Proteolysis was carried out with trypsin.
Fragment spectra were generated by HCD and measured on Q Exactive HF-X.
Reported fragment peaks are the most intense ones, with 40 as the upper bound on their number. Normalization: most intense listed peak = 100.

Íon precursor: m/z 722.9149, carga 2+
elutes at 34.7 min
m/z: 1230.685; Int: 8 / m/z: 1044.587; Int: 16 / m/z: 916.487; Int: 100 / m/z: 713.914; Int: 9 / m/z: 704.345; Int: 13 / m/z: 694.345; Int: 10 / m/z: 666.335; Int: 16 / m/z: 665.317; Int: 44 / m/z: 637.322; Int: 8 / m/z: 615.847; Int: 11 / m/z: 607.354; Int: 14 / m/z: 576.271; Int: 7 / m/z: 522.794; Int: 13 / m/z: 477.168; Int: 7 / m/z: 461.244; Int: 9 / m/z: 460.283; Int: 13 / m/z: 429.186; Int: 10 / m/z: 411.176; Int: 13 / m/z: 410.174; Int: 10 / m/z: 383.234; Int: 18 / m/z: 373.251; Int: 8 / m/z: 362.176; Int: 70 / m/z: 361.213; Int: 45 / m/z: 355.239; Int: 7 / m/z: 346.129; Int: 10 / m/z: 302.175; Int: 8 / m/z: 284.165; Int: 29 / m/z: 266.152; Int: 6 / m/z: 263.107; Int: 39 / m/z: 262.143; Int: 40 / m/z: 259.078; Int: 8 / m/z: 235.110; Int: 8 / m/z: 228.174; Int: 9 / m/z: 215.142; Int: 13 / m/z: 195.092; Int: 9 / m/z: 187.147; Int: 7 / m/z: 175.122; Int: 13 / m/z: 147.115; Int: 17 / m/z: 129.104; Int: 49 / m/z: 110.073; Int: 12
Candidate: ITSVKPTALETER
Reliability: 90%
Modifications: none
Elemental formula: C62H109N17O22
Error: +15.2 ppm
Explained intensity: 32%
Cleavages seen: 5 of 12
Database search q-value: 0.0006
Residues whose order the peaks leave open: I1-T2, P6-E12
Assigned peaks: {"y1": 175.122, "a2": 187.147, "b2": 215.142, "b3-18": 284.165, "b3": 302.175, "b4-18": 383.234, "y9^2": 522.794, "y11^2": 615.847, "p-18^2": 713.914, "y8": 916.487, "y9": 1044.587, "y11": 1230.685}